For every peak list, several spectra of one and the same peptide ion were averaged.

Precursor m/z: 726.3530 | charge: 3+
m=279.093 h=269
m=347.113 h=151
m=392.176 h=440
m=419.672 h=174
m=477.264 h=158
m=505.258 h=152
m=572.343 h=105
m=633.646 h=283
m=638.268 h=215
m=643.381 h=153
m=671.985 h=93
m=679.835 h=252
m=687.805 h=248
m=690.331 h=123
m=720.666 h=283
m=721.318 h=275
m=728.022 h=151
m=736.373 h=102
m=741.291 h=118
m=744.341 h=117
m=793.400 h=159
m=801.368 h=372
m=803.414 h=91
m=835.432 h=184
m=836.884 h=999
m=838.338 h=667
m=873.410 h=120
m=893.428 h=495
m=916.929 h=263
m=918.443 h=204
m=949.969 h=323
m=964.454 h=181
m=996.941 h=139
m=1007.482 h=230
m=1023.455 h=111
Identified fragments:
741.291 y(6)
838.338 y(7)
419.672 y(7)²⁺
1023.455 y(9)
638.268 y(11)²⁺
687.805 y(12)²⁺
744.341 y(13)²⁺
801.368 y(14)²⁺
836.884 y(15)²⁺
893.428 y(16)²⁺
949.969 y(17)²⁺
633.646 y(17)³⁺
1007.482 y(18)²⁺
671.985 y(18)³⁺
279.093 b(2)
392.176 b(3)
505.258 b(4)
690.331 b(6)
803.414 b(7)
477.264 a(4)
720.666 prec-NH3³⁺
Likeliest peptide: YDLIANIVHDGKPGEGC[Carbamidomethyl]YR
Conf.: very strong
Mods: carbamidomethylation on C17
Chemical formula: C95H145N27O30S
Monoisotopic mass: 2176.0371 Da

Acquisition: The analysed material came from Zea mays. Ion dissociation was performed by CID.